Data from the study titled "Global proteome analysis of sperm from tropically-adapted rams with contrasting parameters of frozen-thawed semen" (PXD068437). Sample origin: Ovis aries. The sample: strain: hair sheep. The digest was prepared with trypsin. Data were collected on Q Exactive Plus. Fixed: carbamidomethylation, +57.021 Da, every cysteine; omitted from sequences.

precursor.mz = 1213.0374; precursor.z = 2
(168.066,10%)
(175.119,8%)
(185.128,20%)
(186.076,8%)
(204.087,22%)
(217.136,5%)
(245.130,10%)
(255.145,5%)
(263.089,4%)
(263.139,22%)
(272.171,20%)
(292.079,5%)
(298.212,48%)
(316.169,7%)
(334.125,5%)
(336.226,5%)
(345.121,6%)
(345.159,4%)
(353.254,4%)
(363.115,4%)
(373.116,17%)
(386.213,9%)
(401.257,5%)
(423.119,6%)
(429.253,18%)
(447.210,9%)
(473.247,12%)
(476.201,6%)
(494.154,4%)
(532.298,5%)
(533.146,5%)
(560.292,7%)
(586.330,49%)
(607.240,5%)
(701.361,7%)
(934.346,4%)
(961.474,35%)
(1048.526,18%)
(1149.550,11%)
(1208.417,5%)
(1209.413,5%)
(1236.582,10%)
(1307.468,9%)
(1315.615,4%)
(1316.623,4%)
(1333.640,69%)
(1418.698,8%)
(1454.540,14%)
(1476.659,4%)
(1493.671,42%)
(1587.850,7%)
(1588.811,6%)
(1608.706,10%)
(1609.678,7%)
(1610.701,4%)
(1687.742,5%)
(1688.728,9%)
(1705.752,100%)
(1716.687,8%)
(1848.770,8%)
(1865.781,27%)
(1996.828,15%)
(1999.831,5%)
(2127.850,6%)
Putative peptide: AIIMMCPDCPSTSPYDLSNPR (99%)
PTMs: only the fixed ones; Elemental formula: C101H161N27O34S4; Calculated monoisotopic mass: 2424.0582 Da; Precursor mass error: +0.8 ppm; Protein: Cystatin fetuin-B-type domain-containing protein (JEQ12_001512, A0A6P3E512); Residues: 147-167; Organism: Ovis aries; Observed mass: 2424.060 Da; Residues the ladder does not order: A1-I2, T12-S13, P14-Y15
Peak labels: 175.119: y(1), 272.171: y(2), 386.213: y(3), 473.247: y(4), 586.330: y(5), 701.361: y(6), 961.474: y(8), 1149.550: y(10), 1236.582: y(11), 1333.640: y(12), 1493.671: y(13), 1608.706: y(14), 1705.752: y(15), 1865.781: y(16), 1996.828: y(17), 2127.850: y(18), 185.128: b(2), 298.212: b(3), 429.253: b(4), 560.292: b(5), 255.145: y(2)-NH3, 1315.615: y(12)-H2O, 1316.623: y(12)-NH3, 1687.742: y(15)-H2O, 1688.728: y(15)-NH3, 1848.770: y(16)-NH3, 401.257: a(4), 532.298: a(5), 217.136: internal IM-CO, 245.130: internal IM, 263.089: internal MM, 292.079: internal MC, 345.121: internal CPS, 373.116: internal CPD, 423.119: internal MMC, 533.146: internal CPDC